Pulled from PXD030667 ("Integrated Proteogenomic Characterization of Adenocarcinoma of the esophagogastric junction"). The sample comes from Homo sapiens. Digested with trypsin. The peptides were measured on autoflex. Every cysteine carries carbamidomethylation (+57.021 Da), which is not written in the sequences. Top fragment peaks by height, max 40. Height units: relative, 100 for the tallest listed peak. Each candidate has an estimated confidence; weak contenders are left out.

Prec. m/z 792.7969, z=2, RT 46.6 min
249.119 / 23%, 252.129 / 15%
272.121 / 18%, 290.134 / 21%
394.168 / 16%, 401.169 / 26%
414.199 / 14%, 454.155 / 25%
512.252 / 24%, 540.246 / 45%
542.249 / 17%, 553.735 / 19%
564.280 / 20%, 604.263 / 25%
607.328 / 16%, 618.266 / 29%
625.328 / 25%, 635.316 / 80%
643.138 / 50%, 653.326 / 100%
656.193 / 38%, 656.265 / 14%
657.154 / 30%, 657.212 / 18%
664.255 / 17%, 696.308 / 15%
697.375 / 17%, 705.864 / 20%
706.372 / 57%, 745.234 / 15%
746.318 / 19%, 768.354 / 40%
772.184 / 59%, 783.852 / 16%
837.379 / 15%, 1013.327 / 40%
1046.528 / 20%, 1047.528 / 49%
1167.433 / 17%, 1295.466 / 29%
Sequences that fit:
- FTYAGIDCS(ph)AEEAA [90%]
Chemical formula: C64H94N15O28PS; Calculated mass: 1583.5851 Da; Precursor mass error: -3.7 ppm; Intensity explained: 37%; Protein: Angiopoietin-1 receptor (TEK, Q02763); Protein positions: 1111-1124; Protein's organism: Homo sapiens; Precursor neutral mass: 1583.579 Da; Residues whose order the peaks leave open: F1-T2, Y3-G5, S9-E11, E12-A14
What each peak is:
249.119 b2
272.121 y3-H2O
290.134 y3
401.169 y4-H2O
512.252 a5
540.246 b5
635.316 b6-H2O
653.326 b6
657.212 y6
768.354 b7
1295.466 b11